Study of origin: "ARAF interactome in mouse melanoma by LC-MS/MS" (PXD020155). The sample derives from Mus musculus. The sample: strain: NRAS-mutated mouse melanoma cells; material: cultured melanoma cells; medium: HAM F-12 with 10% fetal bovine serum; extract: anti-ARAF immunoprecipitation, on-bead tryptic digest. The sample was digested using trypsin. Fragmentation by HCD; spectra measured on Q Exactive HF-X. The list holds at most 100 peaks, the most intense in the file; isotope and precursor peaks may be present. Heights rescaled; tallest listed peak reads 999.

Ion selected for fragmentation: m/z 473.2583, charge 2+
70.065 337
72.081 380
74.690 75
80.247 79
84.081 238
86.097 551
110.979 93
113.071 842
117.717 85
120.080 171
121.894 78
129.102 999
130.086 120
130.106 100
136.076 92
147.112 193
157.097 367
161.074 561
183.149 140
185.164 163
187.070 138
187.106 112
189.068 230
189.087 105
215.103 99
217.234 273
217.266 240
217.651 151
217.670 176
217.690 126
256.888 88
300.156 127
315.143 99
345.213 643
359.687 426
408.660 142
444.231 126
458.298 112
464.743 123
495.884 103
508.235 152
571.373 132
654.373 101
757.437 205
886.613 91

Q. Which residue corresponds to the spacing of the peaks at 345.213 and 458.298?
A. Here the gap is 113.085, a match for leucine or isoleucine (L/I) with its residue mass of 113.084.

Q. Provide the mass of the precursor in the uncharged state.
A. It is 944.502 Da, since (m/z − 1.00728) × 2 gives that value.

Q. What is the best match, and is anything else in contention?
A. {"GMGELLPTK": 0.99}

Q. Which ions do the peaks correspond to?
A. y1+ at 147.11, y3+ at 345.21, y4+ at 458.30, y5+ at 571.37, y7+ at 757.44, b2+ at 189.07, y1-H2O+ at 129.10, y1-NH3+ at 130.09, a2+ at 161.07, precursor-NH3++ at 464.74, int(GEL) at 300.16, P immonium at 70.07, K-NH3 immonium at 84.08, L/I immonium at 86.10, y1-H2O+ M+1 at 130.11

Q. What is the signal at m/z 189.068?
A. The m/z 189.068 peak is b2+, meaning the first 2 residues (GM), charge 1+.

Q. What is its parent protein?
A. Pumilio homolog 2 (Pum2, Q80U58), residues 14 to 22.

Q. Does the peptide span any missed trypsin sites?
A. Missed sites: 0.

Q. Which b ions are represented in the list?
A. b2.